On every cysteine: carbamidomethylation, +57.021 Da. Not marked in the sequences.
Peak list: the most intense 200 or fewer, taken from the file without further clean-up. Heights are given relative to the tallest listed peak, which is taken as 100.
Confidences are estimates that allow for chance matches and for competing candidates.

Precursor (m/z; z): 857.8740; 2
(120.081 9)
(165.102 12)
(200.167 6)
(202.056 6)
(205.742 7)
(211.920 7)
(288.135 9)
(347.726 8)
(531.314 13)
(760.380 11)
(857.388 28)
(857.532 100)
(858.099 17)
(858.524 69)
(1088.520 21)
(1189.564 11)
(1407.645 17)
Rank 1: FCAM[Oxidation]TGDGVNDSPSLK
Conf.: 90%
PTMs: oxidation on M4; Share of listed intensity explained: 23%; Bond coverage: 5 of 15; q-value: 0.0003
Fragment assignments: 120.081 = Imm-F; 531.314 = y5; 760.380 = y7; 1088.520 = y11; 1189.564 = y12; 1407.645 = y14

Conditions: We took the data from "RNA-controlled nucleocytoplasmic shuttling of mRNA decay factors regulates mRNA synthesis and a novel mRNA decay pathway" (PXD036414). Organism of origin: Saccharomyces cerevisiae. enzyme=trypsin. Instrument and fragmentation method: Q Exactive, HCD.